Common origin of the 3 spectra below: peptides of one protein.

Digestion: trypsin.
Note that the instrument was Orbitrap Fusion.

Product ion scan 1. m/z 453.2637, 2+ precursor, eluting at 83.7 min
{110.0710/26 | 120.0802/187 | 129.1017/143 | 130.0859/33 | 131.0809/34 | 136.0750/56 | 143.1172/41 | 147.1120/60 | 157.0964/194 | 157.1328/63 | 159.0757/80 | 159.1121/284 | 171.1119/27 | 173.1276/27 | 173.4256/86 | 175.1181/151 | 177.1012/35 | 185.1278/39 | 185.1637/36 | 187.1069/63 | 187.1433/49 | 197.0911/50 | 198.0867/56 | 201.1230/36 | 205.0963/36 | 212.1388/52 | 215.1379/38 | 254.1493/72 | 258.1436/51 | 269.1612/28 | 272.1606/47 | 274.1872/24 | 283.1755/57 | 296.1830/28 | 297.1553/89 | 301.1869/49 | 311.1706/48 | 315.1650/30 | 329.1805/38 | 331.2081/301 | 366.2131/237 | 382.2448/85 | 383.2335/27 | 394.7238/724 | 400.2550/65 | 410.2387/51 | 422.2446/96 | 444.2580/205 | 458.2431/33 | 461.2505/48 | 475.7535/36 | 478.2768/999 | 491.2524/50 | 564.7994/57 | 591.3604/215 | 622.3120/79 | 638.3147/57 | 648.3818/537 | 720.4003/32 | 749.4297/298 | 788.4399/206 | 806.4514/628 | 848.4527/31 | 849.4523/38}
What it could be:
1. VGTGIFGVR	confident
Assigned peaks:
- y(1), 175.1181
- y(2), 274.1872
- y(3), 331.2081
- y(4), 478.2768
- y(5), 591.3604
- y(5)^2, 296.1830
- y(6), 648.3818
- y(7), 749.4297
- y(8), 806.4514
- b(2), 157.0964
- b(3), 258.1436
- b(4), 315.1650
- y(4)-NH3, 461.2505
- y(7)-H2O^2, 366.2131
- y(8)-H2O, 788.4399
- y(8)-H2O^2, 394.7238
- b(4)-H2O, 297.1553
- b(5)-H2O, 410.2387
- a(2), 129.1017
- precursor-H2O^2, 444.2580
- internal GT-CO, 131.0809
- internal GI-CO, 143.1172
- internal GT, 159.0757
- internal GI, 171.1119
- internal FG-CO, 177.1012
- internal FG, 205.0963
- internal TGI-H2O, 254.1493
- internal TGI, 272.1606
- internal GTGI, 329.1805
- F immonium, 120.0802

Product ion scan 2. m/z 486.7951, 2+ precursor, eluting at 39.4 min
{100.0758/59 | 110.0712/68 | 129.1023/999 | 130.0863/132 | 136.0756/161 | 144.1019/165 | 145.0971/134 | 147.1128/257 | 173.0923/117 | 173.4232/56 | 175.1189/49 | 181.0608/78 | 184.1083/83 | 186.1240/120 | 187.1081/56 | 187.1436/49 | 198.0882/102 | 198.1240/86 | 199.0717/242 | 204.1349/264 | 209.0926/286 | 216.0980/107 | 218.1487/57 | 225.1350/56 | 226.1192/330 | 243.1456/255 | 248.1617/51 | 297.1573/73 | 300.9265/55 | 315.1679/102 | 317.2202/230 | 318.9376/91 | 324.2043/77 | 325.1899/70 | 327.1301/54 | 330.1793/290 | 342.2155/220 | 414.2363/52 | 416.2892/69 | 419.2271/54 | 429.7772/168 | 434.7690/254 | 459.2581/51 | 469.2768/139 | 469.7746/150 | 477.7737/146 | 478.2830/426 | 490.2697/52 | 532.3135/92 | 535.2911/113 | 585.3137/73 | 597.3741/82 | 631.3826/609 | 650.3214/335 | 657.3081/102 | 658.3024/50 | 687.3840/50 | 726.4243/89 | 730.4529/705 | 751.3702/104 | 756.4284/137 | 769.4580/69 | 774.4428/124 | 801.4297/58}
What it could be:
1. NKVSQVLGK	confident
Assigned peaks:
- y(1), 147.1128
- y(2), 204.1349
- y(3), 317.2202
- y(4), 416.2892
- y(6), 631.3826
- y(7), 730.4529
- y(8)^2, 429.7772
- b(2), 243.1456
- b(3), 342.2155
- b(7), 769.4580
- y(1)-H2O, 129.1023
- y(1)-NH3, 130.0863
- y(2)-H2O, 186.1240
- y(2)-NH3, 187.1081
- b(2)-H2O, 225.1350
- b(2)-NH3, 226.1192
- b(3)-H2O, 324.2043
- b(3)-NH3, 325.1899
- precursor-NH3^2, 478.2830
- internal VSQ-H2O, 297.1573
- internal VSQ, 315.1679
- internal VSQV, 414.2363

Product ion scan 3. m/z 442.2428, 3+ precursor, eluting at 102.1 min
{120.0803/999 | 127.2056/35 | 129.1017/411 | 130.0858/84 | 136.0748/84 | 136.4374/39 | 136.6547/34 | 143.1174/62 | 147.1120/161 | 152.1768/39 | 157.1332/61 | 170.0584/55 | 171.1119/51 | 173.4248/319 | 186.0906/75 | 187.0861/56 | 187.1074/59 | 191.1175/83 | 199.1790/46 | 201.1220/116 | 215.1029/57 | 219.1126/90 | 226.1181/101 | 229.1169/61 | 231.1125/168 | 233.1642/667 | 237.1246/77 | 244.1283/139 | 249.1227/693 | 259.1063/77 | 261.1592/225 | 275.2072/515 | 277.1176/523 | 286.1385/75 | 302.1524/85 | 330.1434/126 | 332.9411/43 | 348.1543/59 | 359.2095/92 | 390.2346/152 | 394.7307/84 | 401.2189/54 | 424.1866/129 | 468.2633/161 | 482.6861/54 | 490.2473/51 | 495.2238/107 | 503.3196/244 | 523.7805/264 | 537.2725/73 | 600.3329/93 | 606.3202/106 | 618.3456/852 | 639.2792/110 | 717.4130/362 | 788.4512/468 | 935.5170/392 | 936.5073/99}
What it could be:
1. LFEFAVDIDKK	confident
Assigned peaks:
- y(1), 147.1120
- y(2), 275.2072
- y(3), 390.2346
- y(4), 503.3196
- y(5), 618.3456
- y(6), 717.4130
- y(6)^2, 359.2095
- y(7), 788.4512
- y(7)^2, 394.7307
- y(8), 935.5170
- y(8)^2, 468.2633
- y(10)^2, 606.3202
- b(2), 261.1592
- b(4), 537.2725
- y(1)-H2O, 129.1017
- y(1)-NH3, 130.0858
- y(3)-NH3^2, 187.1074
- y(5)-H2O, 600.3329
- y(9)-H2O^2, 523.7805
- a(2), 233.1642
- internal AV-CO, 143.1174
- internal AV, 171.1119
- internal FA-CO, 191.1175
- internal DI-CO, 201.1220
- internal VD, 215.1029
- internal FA, 219.1126
- internal DI, 229.1169
- internal DK, 244.1283
- internal FE-CO, 249.1227
- internal FE-H2O, 259.1063
- internal FE, 277.1176
- internal AVD, 286.1385
- internal EFA-H2O, 330.1434
- internal EFA, 348.1543
- internal FEF, 424.1866
- internal FEFA, 495.2238
- F immonium, 120.0803

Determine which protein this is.
Pyridoxal phosphate homeostasis protein (WMQ36_10635, A0ABV1D623, Enterocloster hominis).

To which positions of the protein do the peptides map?
NKVSQVLGK (82-90), LFEFAVDIDKK (177-187), VGTGIFGVR (218-226).

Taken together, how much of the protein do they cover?
13% coverage, from 29 of 226 residues.